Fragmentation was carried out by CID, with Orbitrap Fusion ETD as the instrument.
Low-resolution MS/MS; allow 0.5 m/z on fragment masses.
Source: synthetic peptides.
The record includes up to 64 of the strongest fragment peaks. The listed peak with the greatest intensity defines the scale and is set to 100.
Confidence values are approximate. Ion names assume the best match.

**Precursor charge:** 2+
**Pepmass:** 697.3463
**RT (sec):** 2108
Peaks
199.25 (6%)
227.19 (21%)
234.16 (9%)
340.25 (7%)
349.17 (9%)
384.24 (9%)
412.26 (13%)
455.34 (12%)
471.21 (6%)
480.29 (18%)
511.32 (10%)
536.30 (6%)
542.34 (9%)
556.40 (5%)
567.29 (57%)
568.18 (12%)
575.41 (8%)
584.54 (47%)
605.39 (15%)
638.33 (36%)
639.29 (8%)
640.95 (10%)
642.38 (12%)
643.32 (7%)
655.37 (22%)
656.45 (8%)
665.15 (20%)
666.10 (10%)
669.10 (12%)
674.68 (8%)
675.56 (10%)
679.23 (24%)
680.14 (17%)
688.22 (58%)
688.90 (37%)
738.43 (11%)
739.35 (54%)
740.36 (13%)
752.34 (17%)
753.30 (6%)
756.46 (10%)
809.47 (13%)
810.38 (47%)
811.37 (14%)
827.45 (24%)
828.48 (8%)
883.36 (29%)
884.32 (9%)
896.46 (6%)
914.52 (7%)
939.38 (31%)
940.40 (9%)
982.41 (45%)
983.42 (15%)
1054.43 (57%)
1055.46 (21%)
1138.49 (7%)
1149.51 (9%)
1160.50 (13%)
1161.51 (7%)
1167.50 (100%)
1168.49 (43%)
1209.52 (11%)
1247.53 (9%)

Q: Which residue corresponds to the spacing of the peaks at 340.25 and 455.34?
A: Gap 115.09: aspartate (D), residue mass 115.03.

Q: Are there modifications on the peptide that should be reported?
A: None to report.

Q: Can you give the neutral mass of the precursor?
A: The value is 1392.678 Da, the product of (m/z − 1.00728) and 2.

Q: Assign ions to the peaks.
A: 234.16 y2 +SK, 349.17 y3 +D, 480.29 y4 +M, 567.29 y5 +S, 638.33 y6 +A, 739.35 y7 +T, 810.38 y8 +A, 939.38 y9 +E, 1054.43 y10 +D, 1167.50 y11 +L, 640.95 y12(2+) +L, 227.19 b2 +IL, 340.25 b3 +L, 455.34 b4 +D, 655.37 b6 +EA, 756.46 b7 +T, 827.45 b8 +A, 914.52 b9 +S, 1160.50 b11 +MD, 1247.53 b12 +S, 1149.51 y11-H2O, 575.41 y11-H2O(2+), 738.43 b7-H2O, 809.47 b8-H2O, 896.46 b9-H2O, 199.25 a2, 556.40 a5, 584.54 y11(2+) or b5, 688.22 p-H2O(2+), 568.18 y5 iso1, 639.29 y6 iso1, 656.45 b6 iso1, 740.36 y7 iso1, 811.37 y8 iso1, 828.48 b8 iso1, 940.40 y9 iso1, 1055.46 y10 iso1, 1161.51 b11 iso1, 1168.49 y11 iso1

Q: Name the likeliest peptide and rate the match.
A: ILLDEATASMDSK
Conf.: confident, 99%

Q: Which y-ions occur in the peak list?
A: y2, y3, y4, y5, y6, y7, y8, y9, y10, y11 and y12.